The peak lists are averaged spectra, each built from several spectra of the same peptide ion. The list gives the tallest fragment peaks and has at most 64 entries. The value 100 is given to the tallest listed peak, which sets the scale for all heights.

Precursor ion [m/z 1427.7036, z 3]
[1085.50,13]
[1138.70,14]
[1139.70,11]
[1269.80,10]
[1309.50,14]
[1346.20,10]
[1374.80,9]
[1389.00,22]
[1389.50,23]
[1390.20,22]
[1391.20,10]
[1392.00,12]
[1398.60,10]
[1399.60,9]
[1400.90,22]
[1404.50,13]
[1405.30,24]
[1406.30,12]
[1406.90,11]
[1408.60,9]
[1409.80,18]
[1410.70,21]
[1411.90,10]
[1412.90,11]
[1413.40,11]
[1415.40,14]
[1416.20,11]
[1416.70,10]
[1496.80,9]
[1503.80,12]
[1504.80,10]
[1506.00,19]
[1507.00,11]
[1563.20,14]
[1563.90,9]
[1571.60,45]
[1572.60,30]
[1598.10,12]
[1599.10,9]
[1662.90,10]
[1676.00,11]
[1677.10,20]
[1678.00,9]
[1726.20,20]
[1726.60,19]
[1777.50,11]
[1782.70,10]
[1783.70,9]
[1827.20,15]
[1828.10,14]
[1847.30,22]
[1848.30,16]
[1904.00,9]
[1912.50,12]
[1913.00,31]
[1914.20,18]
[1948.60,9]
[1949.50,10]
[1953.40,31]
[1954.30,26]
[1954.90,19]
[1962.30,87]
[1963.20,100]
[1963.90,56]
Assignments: 1138.70 [y10] | 1269.80 [y11] | 1416.70 [y12] | 1503.80 [y13] | 1392.00 [y25^2+] | 1777.50 [y32^2+] | 1963.90 [y36^2+] | 1085.50 [b10] | 1662.90 [b15] | 1677.10 [y30^2+ or b31^2+] | 1139.70 [y10 isotope] | 1504.80 [y13 isotope]
Peptide matches:
* LNQATVTSNRPGLFYGQCSEICGSNHSFMPIVLEMVPLK: 90%
Modifications: none
Molecular formula: C188H298N50O56S4
Share of listed intensity explained: 16%
Bonds covered: 9 of 38
Order not fixed by the main ion series: L1-Q3, A4-T7, S8-R10, P11-F14, G16-H26, P30-K39

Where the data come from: Organism(s): Rattus norvegicus. Fragmented by CID. Expect fragment mass errors of up to 0.5 m/z.